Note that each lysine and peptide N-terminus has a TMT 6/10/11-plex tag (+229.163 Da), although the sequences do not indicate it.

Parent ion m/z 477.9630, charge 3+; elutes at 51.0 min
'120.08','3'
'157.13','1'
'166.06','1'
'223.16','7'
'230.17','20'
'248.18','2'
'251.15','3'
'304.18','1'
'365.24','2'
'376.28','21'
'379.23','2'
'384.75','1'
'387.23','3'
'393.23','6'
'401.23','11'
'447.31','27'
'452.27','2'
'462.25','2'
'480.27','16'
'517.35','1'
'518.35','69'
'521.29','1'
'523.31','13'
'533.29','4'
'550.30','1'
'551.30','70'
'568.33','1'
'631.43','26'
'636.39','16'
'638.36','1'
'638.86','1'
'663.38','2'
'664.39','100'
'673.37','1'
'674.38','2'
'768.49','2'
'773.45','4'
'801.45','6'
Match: YSALHIAAK (confident, 99%)
Mods: only the fixed ones
Mass error: +1.4 ppm
Bond coverage: 8 of 8
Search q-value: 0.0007
Measured neutral mass: 1430.867 Da
Order not shown by the fragments: none
Peak assignments: 664.39: b4; 551.30: b3; 518.35: y3; 447.31: y2; 631.43: y4; 376.28: y1; 230.17: tag ion; 480.27: b2; 636.39: a4; 523.31: a3; 401.23: b5++; 223.16: LH-CO internal; 393.23: b1; 801.45: b5; 533.29: b3-H2O; 773.45: a5; 251.15: LH internal; 365.24: a1; 462.25: b2-H2O; 768.49: y5; 452.27: a2; 384.75: y5++

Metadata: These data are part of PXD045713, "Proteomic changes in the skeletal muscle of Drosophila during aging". Source organism: Drosophila melanogaster. Sample details: run type: fraction series; strain: w1118; material: thorax (skeletal muscle), male; mixed conditions: age 1 week and 8 weeks; fraction: 7. Digestion of the proteins employed trypsin. Note that the data were acquired on Orbitrap Fusion with HCD fragmentation.